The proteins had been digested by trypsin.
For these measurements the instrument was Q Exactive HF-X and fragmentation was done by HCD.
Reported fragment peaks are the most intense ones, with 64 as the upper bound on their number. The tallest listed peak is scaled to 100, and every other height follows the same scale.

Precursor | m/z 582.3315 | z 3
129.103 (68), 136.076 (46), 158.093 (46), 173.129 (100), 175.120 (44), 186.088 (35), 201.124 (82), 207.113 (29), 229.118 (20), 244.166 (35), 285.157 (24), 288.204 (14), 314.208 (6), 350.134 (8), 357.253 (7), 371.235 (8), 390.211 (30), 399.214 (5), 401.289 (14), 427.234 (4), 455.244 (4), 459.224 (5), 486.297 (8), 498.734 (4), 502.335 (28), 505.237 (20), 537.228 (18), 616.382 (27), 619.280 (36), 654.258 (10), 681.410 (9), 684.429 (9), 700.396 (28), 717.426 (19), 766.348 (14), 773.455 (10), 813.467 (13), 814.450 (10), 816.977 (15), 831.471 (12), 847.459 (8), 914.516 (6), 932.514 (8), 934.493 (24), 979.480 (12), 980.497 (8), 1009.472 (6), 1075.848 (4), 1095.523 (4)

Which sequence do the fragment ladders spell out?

Neutral precursor mass: 1743.973 Da, from m/z 582.3315 at charge 3+.

Start at 19.018 (water plus a proton) and follow the y series from the C-terminus:
y1 175.120: +156.102 = R
y2 288.204: +113.084 = L/I
y3 401.289: +113.085 = L/I
y4 502.335: +101.046 = T
y5 616.382: +114.047 = N
y6 717.426: +101.044 = T
y7 831.471: +114.045 = N
y8 932.514: +101.043 = T
Whole peptide (MH+) minus the last y ion: 812.47 = a gap, not read here

Here is the b series, read from the N-terminus and starting from a proton (1.007):
b2 201.124: +200.117 = a gap that fits L/I + S, or T + V (order open)
b3 314.208: +113.084 = L/I
b ion 684.429: +370.221 = a gap, not read here
b ion 813.467: +129.038 = E
b ion 914.516: +101.049 = T

These steps get as far as [200.117]L[370.221]ETNTNTLLR, leaving the gaps open. Any L could be I.

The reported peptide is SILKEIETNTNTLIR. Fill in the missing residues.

200.117 = SI (calculated 200.116)
370.221 = KEI (calculated 370.222)
Whole peptide: calculated 1743.973 Da, measured 1743.973.

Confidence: 99%
Annotated peaks:
ion	m/z
y1	175.120
y2	288.204
y3	401.289
y4	502.335
y5	616.382
y6	717.426
y7	831.471
y8	932.514
b2	201.124
b3	314.208
b6	684.429
b7	813.467
b8	914.516
y1-NH3	158.093
y6-NH3	700.396
y7-NH3	814.450
a2	173.129